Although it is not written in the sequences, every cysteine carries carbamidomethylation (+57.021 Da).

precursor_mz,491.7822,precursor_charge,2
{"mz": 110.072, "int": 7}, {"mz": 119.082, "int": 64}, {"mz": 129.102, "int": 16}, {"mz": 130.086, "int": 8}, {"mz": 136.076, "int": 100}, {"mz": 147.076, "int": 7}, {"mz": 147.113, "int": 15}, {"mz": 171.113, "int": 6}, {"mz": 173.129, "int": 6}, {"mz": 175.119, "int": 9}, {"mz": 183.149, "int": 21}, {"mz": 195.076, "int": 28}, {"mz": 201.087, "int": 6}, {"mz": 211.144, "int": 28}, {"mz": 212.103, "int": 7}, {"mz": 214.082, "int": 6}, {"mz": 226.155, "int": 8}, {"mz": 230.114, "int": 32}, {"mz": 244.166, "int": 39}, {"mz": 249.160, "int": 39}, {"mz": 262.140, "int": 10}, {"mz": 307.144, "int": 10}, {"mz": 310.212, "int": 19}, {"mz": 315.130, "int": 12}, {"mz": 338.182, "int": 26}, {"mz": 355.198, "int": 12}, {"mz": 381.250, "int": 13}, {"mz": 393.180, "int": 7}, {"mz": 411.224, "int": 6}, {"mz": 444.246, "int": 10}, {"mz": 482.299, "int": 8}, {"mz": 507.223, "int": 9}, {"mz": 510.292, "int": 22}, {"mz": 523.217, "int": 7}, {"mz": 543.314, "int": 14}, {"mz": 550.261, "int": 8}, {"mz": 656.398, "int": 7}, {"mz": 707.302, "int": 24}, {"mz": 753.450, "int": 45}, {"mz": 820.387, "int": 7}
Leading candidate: TQPLVAEPK (firm)
Mods: none
Calculated mass: 981.5495 Da
Backbone bonds with an ion: 6 of 8
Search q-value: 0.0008
Observed mass: 981.550 Da
Labelled peaks: y1-H2O (129.102) | y1-NH3 (130.086) | y1 (147.113) | b2-H2O (212.103) | y2-H2O (226.155) | b2 (230.114) | y2 (244.166) | internal PLV (310.212) | y3-H2O (355.198) | internal PLVA (381.250) | y4 (444.246) | internal PLVAE (510.292) | y5 (543.314) | y6 (656.398) | y7 (753.450)

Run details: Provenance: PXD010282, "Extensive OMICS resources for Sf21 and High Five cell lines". The study's record names Spodoptera frugiperda and Trichoplusia ni. Sample details: strain: Sf21; material: cells; extract: tryptic peptides, high pH reversed-phase prefractionated; method: MaxQuant Andromeda peak list, HCD FTMS. The peptides come from proteins digested with trypsin. Charge deconvolution was applied to those fragments whose charge was readable.